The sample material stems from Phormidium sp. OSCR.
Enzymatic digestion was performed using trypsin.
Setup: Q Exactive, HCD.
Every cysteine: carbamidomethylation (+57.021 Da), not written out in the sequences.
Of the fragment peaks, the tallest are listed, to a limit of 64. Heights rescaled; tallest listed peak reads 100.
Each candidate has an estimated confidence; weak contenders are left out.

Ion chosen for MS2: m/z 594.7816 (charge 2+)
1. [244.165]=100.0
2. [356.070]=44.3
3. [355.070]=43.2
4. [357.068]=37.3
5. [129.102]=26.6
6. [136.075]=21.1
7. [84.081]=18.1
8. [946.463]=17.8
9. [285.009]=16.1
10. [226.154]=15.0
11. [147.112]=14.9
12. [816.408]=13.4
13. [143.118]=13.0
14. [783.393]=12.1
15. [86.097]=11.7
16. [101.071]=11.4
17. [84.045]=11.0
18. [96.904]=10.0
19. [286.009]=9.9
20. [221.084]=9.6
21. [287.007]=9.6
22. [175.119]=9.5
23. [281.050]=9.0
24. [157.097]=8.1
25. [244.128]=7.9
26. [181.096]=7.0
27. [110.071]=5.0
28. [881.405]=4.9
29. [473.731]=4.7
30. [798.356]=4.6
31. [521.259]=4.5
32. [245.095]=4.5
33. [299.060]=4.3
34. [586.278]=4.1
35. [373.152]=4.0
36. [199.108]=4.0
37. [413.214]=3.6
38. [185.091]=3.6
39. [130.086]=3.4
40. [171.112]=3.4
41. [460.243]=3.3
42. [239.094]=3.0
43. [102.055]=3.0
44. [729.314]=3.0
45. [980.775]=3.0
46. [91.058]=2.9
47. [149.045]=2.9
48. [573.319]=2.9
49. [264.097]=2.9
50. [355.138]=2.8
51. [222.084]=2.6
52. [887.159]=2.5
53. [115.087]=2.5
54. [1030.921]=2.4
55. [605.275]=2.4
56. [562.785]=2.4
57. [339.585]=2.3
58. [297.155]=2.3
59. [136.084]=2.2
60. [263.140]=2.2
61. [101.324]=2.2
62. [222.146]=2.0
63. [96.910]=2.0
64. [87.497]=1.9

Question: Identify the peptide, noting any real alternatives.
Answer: M(ox)PQGDAITDPK
Assignment confidence: 99%

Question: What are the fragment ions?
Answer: 84.045 -> imm Q-17 | 84.081 -> imm K-17 | 86.097 -> imm L/I | 101.071 -> imm Q | 129.102 -> y1-18 | 130.086 -> y1-17 | 147.112 -> y1 | 181.096 -> b2-64 | 226.154 -> y2-18 | 244.165 -> y2 | 245.095 -> b2 | 355.138 -> b3-18 | 373.152 -> b3 | 460.243 -> y4 | 521.259 -> y10(2+) | 562.785 -> p-64(2+) | 573.319 -> y5 | 586.278 -> p-17(2+) | 729.314 -> b7 | 816.408 -> y8

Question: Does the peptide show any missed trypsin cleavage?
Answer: No, none.

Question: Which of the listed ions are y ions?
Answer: y1, y2, y4, y5, y8 and y10.

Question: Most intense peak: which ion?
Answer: m/z 244.165, ion y2, the last 2 residues (PK), charge 1+.

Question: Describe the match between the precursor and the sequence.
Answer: Expected m/z 594.7819; deviation -0.5 ppm.